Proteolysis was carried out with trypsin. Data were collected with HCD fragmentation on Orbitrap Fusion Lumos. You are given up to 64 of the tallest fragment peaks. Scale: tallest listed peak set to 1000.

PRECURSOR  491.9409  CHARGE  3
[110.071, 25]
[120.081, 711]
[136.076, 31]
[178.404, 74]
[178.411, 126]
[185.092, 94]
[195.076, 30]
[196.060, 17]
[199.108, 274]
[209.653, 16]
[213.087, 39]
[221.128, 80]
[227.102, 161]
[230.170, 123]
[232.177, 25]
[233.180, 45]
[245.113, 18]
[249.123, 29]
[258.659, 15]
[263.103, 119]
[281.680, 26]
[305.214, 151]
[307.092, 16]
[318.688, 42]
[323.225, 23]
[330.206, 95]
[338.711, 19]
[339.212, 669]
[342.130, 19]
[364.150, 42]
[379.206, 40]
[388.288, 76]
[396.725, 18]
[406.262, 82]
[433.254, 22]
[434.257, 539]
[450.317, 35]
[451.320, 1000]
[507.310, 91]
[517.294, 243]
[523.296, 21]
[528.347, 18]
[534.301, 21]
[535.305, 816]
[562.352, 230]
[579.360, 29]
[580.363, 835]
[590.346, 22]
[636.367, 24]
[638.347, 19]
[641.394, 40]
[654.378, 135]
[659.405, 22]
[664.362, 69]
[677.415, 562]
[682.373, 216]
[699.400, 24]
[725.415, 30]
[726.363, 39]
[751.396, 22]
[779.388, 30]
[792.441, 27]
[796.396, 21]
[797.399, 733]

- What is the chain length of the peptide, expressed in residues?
  Number of residues: 7.

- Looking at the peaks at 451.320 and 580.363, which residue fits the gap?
  Measured gap 129.043 versus residue mass 129.043: a match to glutamate (E).

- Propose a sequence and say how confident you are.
  [+304.2071]-ETFDPEK[+304.2071]
Confidence: 99%
Could also be: n/a

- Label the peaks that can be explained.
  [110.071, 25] ?
[120.081, 711] F immonium
[136.076, 31] ?
[178.404, 74] ?
[178.411, 126] ?
[185.092, 94] int(DP-CO)
[195.076, 30] ?
[196.060, 17] ?
[199.108, 274] int(PE-CO)
[209.653, 16] ?
[213.087, 39] int(DP)
[221.128, 80] int(TF-CO)
[227.102, 161] int(PE)
[230.170, 123] ?
[232.177, 25] ?
[233.180, 45] ?
[245.113, 18] ?
[249.123, 29] int(TF)
[258.659, 15] ?
[263.103, 119] int(FD)
[281.680, 26] y2-H2O 2+
[305.214, 151] cleaved tag
[307.092, 16] ?
[318.688, 42] ?
[323.225, 23] ?
[330.206, 95] y3-H2O 2+
[338.711, 19] ?
[339.212, 669] y3 2+
[342.130, 19] int(DPE)
[364.150, 42] int(TFD)
[379.206, 40] ?
[388.288, 76] ?
[396.725, 18] y4 2+
[406.262, 82] a1
[433.254, 22] ?
[434.257, 539] b1
[450.317, 35] ?
[451.320, 1000] y1
[507.310, 91] a2
[517.294, 243] b2-H2O
[523.296, 21] ?
[528.347, 18] ?
[534.301, 21] ?
[535.305, 816] b2
[562.352, 230] y2-H2O
[579.360, 29] ?
[580.363, 835] y2
[590.346, 22] ?
[636.367, 24] ?
[638.347, 19] ?
[641.394, 40] ?
[654.378, 135] a3
[659.405, 22] y3-H2O
[664.362, 69] b3-H2O
[677.415, 562] y3
[682.373, 216] b3
[699.400, 24] ?
[725.415, 30] ?
[726.363, 39] ?
[751.396, 22] ?
[779.388, 30] b4-H2O
[792.441, 27] y4
[796.396, 21] ?
[797.399, 733] b4

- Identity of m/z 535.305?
  Peak at m/z 535.305, assigned b2: the first 2 residues (ET), charge 1+.

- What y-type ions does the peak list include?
  y1, y2, y3 and y4.

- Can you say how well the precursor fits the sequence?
  The calculated m/z equals 491.9409; accordingly, the error equals 0.0 ppm.